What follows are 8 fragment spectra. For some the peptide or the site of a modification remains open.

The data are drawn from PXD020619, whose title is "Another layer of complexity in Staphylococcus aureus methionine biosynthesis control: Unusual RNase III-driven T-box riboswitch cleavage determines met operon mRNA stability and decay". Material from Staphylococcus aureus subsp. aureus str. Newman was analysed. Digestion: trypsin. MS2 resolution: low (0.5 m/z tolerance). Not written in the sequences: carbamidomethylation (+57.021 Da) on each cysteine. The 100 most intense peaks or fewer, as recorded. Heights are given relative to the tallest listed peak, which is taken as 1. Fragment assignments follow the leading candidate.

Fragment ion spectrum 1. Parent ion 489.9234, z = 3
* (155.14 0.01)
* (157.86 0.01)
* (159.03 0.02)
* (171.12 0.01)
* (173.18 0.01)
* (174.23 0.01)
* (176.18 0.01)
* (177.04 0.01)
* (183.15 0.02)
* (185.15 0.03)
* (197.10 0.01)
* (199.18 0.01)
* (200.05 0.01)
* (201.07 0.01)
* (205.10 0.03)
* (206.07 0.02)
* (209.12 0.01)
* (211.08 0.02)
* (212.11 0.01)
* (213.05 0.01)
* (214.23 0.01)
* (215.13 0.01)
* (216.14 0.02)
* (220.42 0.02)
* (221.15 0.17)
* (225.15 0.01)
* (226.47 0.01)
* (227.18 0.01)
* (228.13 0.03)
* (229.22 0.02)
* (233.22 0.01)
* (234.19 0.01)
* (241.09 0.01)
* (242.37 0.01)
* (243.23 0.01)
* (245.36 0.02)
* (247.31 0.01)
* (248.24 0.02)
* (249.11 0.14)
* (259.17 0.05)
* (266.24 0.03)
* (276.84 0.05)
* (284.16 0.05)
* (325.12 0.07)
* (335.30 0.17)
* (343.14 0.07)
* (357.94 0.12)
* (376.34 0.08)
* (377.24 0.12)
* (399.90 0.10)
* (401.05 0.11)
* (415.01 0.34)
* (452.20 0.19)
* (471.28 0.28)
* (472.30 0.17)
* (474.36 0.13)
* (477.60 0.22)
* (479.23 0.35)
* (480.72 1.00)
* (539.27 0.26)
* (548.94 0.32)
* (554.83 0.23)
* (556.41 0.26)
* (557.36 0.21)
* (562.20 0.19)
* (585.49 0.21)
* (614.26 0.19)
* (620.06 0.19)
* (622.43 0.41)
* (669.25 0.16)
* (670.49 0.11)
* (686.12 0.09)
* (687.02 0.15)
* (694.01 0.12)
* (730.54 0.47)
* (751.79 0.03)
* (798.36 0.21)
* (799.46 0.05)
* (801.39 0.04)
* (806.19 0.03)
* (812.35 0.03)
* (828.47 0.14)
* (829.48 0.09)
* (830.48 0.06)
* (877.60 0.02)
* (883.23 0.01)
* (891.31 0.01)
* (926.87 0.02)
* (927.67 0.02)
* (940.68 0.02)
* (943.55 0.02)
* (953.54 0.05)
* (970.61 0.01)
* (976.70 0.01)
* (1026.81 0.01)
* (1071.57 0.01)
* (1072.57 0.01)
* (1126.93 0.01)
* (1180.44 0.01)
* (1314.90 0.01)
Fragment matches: y1 = 185.15, b5 = 556.41, b6 = 669.25, b6++ = 335.30, b7 = 798.36, b7++ = 399.90, y4-H2O = 539.27
Ranking:
#1 VVDEILELDEQR(+10): 0.30
Measured neutral mass: 1466.748 Da

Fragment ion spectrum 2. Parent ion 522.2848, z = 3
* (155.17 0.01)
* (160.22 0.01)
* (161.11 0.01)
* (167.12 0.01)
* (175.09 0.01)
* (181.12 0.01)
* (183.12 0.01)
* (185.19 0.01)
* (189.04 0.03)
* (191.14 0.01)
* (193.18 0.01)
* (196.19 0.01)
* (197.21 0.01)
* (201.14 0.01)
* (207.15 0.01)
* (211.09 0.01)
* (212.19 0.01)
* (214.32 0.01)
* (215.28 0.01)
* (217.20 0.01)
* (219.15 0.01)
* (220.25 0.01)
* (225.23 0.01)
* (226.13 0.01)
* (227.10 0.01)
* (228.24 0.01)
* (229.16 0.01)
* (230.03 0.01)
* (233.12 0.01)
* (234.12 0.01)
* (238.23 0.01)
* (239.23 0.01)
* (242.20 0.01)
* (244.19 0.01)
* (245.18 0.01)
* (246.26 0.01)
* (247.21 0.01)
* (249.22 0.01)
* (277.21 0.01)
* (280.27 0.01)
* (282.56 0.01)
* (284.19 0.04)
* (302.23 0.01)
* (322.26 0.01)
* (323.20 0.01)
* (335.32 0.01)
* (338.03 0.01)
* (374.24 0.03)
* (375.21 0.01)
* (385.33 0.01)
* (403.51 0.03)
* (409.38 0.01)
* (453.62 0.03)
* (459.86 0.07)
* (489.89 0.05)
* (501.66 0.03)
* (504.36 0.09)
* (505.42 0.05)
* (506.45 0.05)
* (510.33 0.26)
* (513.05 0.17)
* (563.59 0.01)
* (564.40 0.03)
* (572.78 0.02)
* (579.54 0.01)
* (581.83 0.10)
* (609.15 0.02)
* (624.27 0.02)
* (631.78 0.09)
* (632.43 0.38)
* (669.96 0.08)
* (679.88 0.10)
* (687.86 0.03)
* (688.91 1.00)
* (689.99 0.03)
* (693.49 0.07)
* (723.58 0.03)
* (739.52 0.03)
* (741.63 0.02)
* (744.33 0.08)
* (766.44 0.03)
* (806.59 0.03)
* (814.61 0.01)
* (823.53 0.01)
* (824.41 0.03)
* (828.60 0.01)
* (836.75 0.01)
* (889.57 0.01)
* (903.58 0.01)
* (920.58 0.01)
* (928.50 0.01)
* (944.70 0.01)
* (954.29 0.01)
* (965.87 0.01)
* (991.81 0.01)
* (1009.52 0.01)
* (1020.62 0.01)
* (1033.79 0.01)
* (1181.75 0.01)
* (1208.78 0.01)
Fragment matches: y5 = 564.40, y6 = 693.49, y7 = 806.59, y10++ = 581.83, y11++ = 632.43, y12++ = 688.91, y12+++ = 459.86, y13++ = 739.52, b2 = 189.04, b4 = 403.51, b9++ = 501.66, y12-H2O++ = 679.88, b3-H2O = 284.19, a5 = 504.36
Ranking:
#1 STLTEINIEDTK(+8)GK(+8): 0.99
Modified residues: a heavy SILAC label on K12 and a heavy SILAC label on K14
Mass error: -0.1 ppm
Matched intensity: 58%
Taxon: Staphylococcus aureus
Measured neutral mass: 1563.833 Da

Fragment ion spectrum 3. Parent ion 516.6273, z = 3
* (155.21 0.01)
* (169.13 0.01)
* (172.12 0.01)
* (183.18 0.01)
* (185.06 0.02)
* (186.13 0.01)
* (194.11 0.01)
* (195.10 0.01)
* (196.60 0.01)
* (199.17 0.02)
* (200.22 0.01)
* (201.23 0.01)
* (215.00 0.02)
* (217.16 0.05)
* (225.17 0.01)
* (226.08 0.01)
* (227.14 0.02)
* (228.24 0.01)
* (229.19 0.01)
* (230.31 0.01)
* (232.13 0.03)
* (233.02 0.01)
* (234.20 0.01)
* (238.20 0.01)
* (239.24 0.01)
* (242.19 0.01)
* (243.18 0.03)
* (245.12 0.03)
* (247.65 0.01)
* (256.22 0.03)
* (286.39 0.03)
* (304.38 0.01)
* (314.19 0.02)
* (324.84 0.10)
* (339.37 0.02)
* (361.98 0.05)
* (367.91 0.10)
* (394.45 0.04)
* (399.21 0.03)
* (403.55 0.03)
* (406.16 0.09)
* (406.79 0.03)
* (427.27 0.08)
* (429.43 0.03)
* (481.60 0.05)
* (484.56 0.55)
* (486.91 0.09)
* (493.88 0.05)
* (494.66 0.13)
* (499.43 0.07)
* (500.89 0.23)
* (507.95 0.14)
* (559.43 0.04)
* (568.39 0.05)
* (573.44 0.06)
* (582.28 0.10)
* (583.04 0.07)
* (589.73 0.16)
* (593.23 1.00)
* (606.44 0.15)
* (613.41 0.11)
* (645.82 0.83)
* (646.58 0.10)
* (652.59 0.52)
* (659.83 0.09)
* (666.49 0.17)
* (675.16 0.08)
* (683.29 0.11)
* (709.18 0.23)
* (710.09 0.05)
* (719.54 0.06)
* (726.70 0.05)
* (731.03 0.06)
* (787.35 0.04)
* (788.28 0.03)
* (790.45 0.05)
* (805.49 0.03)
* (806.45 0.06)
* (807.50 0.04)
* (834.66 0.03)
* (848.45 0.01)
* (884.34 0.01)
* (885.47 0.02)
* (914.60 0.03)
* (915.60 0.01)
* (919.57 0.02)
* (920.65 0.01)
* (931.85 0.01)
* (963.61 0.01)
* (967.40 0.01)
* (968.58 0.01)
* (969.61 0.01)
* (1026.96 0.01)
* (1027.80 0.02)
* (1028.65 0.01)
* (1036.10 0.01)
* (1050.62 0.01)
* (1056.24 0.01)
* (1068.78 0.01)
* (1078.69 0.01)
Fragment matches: y8++ = 484.56, y11++ = 652.59, y12++ = 709.18, b2 = 245.12, b2-H2O = 227.14, a2 = 217.16
Ranking:
#1 MIVK(+8)TEEELQALK(+8): 0.45
Measured neutral mass: 1546.860 Da

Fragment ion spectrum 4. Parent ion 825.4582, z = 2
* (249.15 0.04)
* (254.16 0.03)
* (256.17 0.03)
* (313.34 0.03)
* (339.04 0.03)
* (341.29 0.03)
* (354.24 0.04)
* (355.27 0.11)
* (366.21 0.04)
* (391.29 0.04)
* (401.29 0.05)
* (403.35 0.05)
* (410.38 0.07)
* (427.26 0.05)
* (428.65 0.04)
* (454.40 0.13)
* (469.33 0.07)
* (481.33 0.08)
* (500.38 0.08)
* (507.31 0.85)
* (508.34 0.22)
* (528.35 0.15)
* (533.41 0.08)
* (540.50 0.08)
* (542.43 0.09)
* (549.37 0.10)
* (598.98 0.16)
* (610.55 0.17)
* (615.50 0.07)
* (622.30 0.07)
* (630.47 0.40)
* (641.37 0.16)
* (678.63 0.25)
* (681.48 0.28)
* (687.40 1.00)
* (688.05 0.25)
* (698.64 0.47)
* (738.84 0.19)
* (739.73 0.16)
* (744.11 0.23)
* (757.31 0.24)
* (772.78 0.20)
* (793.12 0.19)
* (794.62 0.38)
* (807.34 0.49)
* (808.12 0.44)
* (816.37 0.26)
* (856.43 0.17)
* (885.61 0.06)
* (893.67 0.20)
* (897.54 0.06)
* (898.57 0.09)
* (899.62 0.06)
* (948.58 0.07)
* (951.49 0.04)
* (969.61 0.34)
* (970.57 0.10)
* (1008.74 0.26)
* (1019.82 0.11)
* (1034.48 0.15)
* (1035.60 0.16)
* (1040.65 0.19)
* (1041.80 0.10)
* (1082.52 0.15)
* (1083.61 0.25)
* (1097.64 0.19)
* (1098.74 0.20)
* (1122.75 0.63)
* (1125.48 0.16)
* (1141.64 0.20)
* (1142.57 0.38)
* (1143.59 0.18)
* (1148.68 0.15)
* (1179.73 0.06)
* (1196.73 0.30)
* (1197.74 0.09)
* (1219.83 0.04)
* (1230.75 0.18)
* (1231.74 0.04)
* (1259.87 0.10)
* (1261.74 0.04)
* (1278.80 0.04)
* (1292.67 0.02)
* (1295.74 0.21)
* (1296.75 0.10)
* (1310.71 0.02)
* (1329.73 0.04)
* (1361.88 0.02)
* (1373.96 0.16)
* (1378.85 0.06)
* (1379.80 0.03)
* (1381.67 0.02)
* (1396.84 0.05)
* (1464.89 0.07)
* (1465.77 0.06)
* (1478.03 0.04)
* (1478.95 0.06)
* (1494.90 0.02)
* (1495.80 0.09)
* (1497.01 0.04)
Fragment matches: y2 = 254.16, y3 = 355.27, y4 = 454.40, y6 = 610.55, y7 = 681.48, y8 = 794.62, y9 = 893.67, y10 = 1008.74, y11 = 1122.75, y12 = 1259.87, y12++ = 630.47, y14 = 1373.96, y14++ = 687.40, y15++ = 744.11, b4 = 391.29, b5 = 528.35, b7 = 757.31, b8 = 856.43, b9 = 969.61, b10 = 1040.65, b11 = 1097.64, b11++ = 549.37, b12 = 1196.73, b12++ = 598.98, b13 = 1295.74, b14 = 1396.84, b15 = 1495.80, y14-H2O++ = 678.63, b9-H2O = 951.49, b12-NH3 = 1179.73, b13-NH3 = 1278.80, b14-H2O = 1378.85, b15-NH3 = 1478.95, a2 = 249.15, a5 = 500.38, precursor-H2O++ = 816.37, b9 isotope = 970.57, b10 isotope = 1041.80, b12 isotope = 1197.74, b13 isotope = 1296.75
Ranking:
#1 YIGGHNDVLAGVVTVK(+8): 0.99
Modified residues: a heavy SILAC label on K16
Mass error: -0.6 ppm
Matched intensity: 50%
Taxon: Staphylococcus aureus
Measured neutral mass: 1648.902 Da

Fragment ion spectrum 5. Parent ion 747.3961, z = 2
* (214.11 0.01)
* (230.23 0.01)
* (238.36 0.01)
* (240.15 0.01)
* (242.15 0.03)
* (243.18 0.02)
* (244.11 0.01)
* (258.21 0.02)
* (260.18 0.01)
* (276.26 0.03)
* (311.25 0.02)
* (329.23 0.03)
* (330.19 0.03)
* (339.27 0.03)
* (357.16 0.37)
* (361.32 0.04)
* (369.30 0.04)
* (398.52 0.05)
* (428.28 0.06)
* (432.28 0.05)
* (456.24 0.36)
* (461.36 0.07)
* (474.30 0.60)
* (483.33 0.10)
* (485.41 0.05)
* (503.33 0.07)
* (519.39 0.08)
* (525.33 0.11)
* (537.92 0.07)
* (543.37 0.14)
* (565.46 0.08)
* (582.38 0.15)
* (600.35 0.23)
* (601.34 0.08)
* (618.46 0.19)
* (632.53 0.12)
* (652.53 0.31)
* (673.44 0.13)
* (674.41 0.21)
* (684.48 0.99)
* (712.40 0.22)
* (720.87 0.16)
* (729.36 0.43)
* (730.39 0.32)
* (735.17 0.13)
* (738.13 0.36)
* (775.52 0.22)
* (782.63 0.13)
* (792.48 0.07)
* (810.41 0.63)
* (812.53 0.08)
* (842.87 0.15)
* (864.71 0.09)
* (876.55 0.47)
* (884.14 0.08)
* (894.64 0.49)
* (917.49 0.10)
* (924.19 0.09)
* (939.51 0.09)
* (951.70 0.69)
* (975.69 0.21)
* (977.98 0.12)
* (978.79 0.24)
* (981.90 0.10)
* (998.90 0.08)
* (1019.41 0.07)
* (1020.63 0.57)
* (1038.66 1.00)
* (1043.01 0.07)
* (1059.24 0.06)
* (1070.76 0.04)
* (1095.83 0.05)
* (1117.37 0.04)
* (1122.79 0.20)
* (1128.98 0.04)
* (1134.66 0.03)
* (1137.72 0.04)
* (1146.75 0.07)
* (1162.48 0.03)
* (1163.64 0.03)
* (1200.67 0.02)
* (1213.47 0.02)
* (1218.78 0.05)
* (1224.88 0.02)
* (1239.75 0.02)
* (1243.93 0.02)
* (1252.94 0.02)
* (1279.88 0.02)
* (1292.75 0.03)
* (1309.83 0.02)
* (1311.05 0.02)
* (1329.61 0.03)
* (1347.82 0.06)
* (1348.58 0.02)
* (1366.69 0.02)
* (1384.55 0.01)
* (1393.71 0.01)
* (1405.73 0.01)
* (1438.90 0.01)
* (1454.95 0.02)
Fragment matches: y2 = 276.26, y4 = 474.30, y6 = 684.48, y8 = 894.64, y9 = 951.70, y10 = 1038.66, y11 = 1137.72, b3 = 242.15, b4 = 357.16, b5 = 456.24, b6 = 543.37, b7 = 600.35, b9 = 810.41, b11 = 1020.63, b13 = 1218.78, b14 = 1347.82, y2-H2O = 258.21, b4-H2O = 339.27, b6-H2O = 525.33, b7-H2O = 582.38, b9-H2O = 792.48, b13-H2O = 1200.67, a4 = 329.23, a5 = 428.28, precursor-H2O++ = 738.13, b7 isotope = 601.34
Ranking:
#1 (+26)-SGADVSGPIPLPTEK: 0.90
Modified residues: an acetaldehyde adduct on the N-terminus
Mass error: +0.2 ppm
Matched intensity: 53%
Taxon: Staphylococcus aureus
Measured neutral mass: 1492.778 Da

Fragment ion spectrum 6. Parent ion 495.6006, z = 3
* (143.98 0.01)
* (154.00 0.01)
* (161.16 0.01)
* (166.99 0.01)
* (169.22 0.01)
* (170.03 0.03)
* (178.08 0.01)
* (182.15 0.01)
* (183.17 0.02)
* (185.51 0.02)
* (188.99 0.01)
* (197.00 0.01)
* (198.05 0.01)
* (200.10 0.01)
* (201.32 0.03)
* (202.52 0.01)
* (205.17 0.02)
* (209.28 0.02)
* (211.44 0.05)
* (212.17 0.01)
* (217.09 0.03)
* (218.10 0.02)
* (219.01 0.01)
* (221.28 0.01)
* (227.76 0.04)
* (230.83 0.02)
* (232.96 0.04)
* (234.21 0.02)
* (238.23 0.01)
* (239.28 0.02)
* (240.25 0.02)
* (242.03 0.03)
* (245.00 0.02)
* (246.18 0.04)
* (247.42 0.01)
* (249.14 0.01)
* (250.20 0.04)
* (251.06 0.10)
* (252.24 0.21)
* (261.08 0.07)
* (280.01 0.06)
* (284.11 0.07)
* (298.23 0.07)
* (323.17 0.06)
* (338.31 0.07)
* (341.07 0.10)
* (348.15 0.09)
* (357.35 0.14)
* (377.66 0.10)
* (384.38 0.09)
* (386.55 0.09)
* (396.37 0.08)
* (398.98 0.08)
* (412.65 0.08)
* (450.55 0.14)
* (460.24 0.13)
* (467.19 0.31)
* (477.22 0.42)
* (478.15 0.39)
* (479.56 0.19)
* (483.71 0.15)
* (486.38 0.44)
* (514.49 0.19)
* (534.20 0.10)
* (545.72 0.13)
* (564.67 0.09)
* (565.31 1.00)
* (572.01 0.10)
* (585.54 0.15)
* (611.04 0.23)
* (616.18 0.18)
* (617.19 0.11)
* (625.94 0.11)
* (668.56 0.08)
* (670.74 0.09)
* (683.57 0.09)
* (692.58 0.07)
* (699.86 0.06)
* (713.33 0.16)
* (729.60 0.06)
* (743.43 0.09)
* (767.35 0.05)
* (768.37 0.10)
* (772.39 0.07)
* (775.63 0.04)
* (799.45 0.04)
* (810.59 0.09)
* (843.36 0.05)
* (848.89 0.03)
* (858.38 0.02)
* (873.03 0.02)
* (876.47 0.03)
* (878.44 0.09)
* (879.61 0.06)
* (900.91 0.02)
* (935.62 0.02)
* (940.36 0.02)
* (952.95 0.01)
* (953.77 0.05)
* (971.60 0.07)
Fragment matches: y2 = 252.24, y4 = 514.49, y5 = 585.54, y6 = 713.33, y6++ = 357.35, y10++ = 565.31, b7 = 772.39, b9 = 971.60, b9++ = 486.38, b3-H2O = 338.31, b6-H2O = 683.57, b9-H2O++ = 477.22
Ranking:
#1 EILPFTAQAFDPK(+8): 0.65
Measured neutral mass: 1483.780 Da

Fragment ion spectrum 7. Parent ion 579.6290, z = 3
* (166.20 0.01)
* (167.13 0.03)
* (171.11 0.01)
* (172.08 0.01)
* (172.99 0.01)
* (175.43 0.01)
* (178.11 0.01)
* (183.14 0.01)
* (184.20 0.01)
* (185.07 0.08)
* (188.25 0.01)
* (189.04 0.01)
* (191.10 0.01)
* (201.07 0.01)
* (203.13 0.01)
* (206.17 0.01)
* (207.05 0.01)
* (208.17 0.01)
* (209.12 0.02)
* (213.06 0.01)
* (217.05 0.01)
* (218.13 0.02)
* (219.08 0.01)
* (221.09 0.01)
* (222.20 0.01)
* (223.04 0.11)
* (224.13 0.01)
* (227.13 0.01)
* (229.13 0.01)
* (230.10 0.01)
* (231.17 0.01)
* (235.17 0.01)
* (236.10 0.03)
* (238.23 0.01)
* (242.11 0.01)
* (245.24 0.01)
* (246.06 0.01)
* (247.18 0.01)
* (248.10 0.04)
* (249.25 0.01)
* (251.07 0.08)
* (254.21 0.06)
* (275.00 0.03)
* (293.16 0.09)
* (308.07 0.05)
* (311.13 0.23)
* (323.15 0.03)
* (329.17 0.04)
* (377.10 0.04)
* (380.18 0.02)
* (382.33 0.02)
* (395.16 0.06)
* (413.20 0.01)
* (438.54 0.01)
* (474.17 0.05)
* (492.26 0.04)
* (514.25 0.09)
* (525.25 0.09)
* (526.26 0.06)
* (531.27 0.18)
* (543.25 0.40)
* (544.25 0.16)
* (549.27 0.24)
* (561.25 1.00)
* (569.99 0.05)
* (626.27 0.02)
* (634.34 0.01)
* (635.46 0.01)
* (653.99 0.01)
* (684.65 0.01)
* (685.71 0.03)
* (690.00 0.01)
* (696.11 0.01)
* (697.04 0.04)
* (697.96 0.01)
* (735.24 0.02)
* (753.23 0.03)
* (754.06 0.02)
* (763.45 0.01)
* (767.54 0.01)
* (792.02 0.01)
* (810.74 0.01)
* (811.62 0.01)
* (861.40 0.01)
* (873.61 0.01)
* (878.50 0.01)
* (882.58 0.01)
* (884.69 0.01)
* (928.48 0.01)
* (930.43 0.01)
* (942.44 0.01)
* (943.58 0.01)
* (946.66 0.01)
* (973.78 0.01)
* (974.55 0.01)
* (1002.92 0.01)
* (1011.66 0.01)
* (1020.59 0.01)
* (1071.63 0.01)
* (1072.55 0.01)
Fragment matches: y7+++ = 293.16, y9++ = 561.25, b11++ = 685.71
Ranking:
#1 STDR(+10)FDEIHVCVLK(+8): 0.99
Modified residues: a heavy SILAC label on R4 and a heavy SILAC label on K14
Mass error: -1.8 ppm
Matched intensity: 28%
Taxon: Staphylococcus aureus
Measured neutral mass: 1735.865 Da

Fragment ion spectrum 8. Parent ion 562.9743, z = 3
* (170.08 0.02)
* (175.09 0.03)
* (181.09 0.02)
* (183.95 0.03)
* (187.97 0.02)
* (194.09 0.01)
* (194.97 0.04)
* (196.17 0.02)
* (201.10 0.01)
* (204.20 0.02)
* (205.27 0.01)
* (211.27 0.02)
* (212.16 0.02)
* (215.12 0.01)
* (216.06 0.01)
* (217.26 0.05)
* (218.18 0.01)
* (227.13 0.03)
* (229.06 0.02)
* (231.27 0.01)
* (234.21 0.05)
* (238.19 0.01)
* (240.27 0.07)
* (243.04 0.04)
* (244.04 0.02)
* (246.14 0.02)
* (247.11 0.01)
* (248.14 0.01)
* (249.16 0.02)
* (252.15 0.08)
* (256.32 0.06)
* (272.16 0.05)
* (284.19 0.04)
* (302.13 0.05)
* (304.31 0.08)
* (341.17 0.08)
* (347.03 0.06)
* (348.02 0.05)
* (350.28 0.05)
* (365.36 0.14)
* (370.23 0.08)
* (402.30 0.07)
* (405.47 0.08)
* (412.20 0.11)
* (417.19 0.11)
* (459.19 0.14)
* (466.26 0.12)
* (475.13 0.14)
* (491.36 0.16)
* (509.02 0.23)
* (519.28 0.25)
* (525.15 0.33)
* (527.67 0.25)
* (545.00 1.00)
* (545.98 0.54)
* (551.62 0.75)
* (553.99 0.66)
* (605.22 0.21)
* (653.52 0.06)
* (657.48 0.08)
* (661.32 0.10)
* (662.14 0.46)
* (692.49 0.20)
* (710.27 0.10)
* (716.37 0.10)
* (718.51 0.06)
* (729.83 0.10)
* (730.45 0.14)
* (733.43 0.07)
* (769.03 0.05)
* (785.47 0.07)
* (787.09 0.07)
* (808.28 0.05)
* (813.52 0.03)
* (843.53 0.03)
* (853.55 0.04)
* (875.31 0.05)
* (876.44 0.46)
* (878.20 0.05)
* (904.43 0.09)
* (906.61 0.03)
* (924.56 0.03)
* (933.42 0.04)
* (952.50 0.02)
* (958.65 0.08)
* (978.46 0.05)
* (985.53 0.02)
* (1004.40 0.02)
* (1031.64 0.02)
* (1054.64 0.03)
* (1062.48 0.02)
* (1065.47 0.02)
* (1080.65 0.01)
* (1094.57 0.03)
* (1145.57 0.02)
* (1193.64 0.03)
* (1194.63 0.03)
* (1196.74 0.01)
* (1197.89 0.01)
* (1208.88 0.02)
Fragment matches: y2 = 252.15, y5 = 491.36, y7 = 733.43, y9 = 958.65, y11++ = 605.22, y12++ = 662.14, y14++ = 787.09, y14+++ = 525.15, b2 = 229.06, b3 = 365.36, b10 = 1196.74, b13++ = 718.51, b2-H2O = 211.27, b10 isotope = 1197.89
Ranking:
#1 NNK(+8)NNK(+8)PQNQPAAPK(+8): 0.99
Modified residues: a heavy SILAC label on K3, a heavy SILAC label on K6 and a heavy SILAC label on K15
Mass error: -0.8 ppm
Matched intensity: 18%
Taxon: Staphylococcus aureus
Measured neutral mass: 1685.901 Da